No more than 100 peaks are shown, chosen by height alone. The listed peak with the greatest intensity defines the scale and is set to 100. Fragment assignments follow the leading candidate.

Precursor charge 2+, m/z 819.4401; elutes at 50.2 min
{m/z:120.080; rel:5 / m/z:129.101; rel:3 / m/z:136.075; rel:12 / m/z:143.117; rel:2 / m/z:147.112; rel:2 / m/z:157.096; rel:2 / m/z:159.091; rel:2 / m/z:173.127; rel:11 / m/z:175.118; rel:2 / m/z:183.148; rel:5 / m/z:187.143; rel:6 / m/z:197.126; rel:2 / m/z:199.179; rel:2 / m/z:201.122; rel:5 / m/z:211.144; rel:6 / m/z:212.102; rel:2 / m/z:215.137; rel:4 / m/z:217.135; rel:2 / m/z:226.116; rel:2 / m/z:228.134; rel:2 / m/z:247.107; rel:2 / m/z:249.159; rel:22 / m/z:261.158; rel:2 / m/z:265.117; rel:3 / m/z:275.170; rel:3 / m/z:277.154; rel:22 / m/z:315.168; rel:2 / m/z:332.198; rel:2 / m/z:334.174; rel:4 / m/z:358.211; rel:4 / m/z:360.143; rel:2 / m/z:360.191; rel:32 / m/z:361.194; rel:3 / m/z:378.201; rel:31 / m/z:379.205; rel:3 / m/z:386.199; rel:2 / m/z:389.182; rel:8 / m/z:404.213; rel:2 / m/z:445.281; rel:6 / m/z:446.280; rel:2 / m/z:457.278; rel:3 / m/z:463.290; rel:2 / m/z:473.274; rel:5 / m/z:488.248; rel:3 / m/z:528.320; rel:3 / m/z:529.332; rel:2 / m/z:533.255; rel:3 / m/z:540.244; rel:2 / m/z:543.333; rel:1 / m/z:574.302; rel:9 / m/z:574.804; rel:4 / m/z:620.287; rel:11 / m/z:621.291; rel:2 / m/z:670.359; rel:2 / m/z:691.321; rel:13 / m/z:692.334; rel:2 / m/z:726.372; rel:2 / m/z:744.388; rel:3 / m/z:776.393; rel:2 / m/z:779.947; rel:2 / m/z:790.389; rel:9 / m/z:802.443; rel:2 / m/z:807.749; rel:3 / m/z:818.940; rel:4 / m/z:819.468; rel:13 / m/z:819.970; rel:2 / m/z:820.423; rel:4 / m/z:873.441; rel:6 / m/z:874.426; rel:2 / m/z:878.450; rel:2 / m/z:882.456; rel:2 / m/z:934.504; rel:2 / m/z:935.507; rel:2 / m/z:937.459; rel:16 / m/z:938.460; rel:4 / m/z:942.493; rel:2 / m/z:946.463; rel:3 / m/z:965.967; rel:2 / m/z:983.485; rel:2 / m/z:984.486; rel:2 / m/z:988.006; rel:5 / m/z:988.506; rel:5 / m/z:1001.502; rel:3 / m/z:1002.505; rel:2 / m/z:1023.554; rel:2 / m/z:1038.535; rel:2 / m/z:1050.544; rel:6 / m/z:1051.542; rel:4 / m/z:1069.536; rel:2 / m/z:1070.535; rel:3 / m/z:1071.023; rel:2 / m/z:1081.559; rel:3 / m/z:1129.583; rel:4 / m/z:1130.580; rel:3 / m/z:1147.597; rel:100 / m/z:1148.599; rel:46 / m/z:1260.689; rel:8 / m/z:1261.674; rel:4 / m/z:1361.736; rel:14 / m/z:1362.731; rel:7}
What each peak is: 147.112 = y1 +K | 275.170 = y2 +Q | 404.213 = y3 +E | 533.255 = y4 +E | 620.287 = y5 +S | 691.321 = y6 +A | 790.389 = y7 +V | 937.459 = y8 +F | 1050.544 = y9 +L | 1147.597 = y10 +P | 574.302 = y10^2 | 1260.689 = y11 +L | 1361.736 = y12 +T | 277.154 = b2 +LY | 378.201 = b3 +T | 129.101 = y1-H2O | 386.199 = y3-H2O | 1129.583 = y10-H2O | 360.191 = b3-H2O | 473.274 = b4-H2O | 249.159 = a2 | 183.148 = int(LP-CO) | 187.143 = int(TL-CO) | 197.126 = int(TL-H2O) | 211.144 = int(LP) | 215.137 = int(TL) | 247.107 = int(YT-H2O) | 261.158 = int(LF) | 265.117 = int(YT) | 358.211 = int(PLF) | 457.278 = int(PLFV) | 528.320 = int(PLFVA) | 120.080 = imm. F | 136.075 = imm. Y | 361.194 = b3-H2O isotope | 379.205 = b3 isotope | 574.804 = y10^2 isotope | 621.291 = y5 isotope | 938.460 = y8 isotope | 1051.542 = y9 isotope | 1130.580 = y10-H2O isotope | 1148.599 = y10 isotope | 1362.731 = y12 isotope
Likeliest peptide: LYTLPLFVASEEQK (confidence 99%)
Molecular formula: C77H120N16O23
Calculated monoisotopic mass: 1636.8712 Da
Intensity explained: 73%
Backbone bonds with an ion: 12 of 13
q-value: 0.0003
Observed mass: 1636.866 Da
Order not fixed by the main ion series: L1-Y2

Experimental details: The digestion used trypsin. The spectra come from LTQ Orbitrap Elite, and fragmentation was by HCD.